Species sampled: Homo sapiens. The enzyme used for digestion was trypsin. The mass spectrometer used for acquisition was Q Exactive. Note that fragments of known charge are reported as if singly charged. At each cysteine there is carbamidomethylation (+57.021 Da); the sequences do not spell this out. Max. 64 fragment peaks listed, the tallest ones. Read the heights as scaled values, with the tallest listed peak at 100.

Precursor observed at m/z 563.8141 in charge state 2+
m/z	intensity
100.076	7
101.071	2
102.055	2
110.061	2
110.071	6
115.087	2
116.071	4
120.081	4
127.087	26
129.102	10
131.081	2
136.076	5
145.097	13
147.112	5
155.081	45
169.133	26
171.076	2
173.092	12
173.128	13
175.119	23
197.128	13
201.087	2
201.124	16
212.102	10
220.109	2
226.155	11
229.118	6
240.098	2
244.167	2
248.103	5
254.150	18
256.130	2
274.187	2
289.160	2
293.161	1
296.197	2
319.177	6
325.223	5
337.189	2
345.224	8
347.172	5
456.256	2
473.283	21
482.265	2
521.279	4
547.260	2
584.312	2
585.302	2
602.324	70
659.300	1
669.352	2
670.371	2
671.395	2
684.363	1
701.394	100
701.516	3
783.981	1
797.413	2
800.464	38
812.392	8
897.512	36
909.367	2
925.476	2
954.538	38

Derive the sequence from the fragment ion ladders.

Precursor m/z 563.8141 at 2+ works out to 1125.614 Da neutral mass.

y-ion ladder, read starting at the C-terminus, from H2O plus a proton (19.018):
y1 175.119: +156.101 = R
y2 274.187: +99.068 = V
y3 345.224: +71.037 = A
y4 473.283: +128.059 = Q
y5 602.324: +129.041 = E
y6 701.394: +99.070 = V
y7 800.464: +99.070 = V
y8 897.512: +97.048 = P
y9 954.538: +57.026 = G
Difference between MH+ and the last y ion: 172.08 = maybe A + T; order not shown

So far the sequence reads [gap 172.08]GPVVEQAVR, with masses in place of the unread parts.

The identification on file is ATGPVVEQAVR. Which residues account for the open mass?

The gap of 172.08 is AT, calculated 172.085.
Peptide mass: 1125.614 Da (calculated).

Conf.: almost certain
What each peak is: 701.394: y6 | 602.324: y5 | 155.081: b2-H2O | 800.464: y7 | 954.538: y9 | 897.512: y8 | 169.133: internal PV-CO | 175.119: y1 | 473.283: y4 | 254.150: internal GPV | 201.124: internal VE-CO | 197.128: internal PV | 145.097: a2 | 173.092: b2 | 212.102: b3-H2O | 345.224: y3 | 229.118: internal VE | 584.312: y5-H2O | 102.055: Imm-E | 101.071: Imm-Q | 456.256: y4-NH3 | 256.130: internal TGP | 274.187: y2 | 585.302: y5-NH3 | 296.197: internal PVV | 684.363: y6-NH3